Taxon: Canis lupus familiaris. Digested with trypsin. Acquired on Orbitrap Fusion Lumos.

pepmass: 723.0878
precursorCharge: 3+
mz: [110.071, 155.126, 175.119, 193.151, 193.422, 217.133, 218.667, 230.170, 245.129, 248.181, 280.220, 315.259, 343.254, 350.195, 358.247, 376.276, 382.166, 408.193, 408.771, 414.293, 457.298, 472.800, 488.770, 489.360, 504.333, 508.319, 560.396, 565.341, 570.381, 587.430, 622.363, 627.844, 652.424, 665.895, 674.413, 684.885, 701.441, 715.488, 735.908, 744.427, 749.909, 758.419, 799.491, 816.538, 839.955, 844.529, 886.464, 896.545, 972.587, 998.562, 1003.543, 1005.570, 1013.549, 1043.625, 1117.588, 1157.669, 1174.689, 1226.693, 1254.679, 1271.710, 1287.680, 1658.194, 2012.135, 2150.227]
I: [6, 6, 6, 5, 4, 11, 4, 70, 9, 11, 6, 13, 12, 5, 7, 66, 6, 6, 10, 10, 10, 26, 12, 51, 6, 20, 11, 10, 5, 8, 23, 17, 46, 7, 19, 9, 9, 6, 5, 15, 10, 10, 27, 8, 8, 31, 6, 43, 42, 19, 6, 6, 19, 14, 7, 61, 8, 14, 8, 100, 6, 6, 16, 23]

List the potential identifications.
(tmt)-K(tmt)QEQANNPFYIK(tmt) - confident

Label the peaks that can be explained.
1271.710 -> b7 | 230.170 -> cleaved tag | 376.276 -> y1 | 1157.669 -> b6 | 489.360 -> y2 | 652.424 -> y3 | 896.545 -> y5 | 972.587 -> b4 | 844.529 -> b3 | 799.491 -> y4 | 627.844 -> b7-NH3^2+ | 1043.625 -> b5 | 217.133 -> int(PF-CO) | 758.419 -> b9^2+ | 749.909 -> b9-NH3^2+ | 684.885 -> b8^2+ | 245.129 -> int(PF) | 839.955 -> b10^2+ | 816.538 -> a3 | 1254.679 -> b7-NH3 | 587.430 -> b1 | 358.247 -> b2^2+ | 408.193 -> int(PFY) | 715.488 -> b2

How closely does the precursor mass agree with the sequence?
Theoretical m/z 723.0875; mass error +0.5 ppm.

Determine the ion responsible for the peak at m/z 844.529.
m/z 844.529 corresponds to b3, i.e. the first 3 residues (KQE), charge 1+.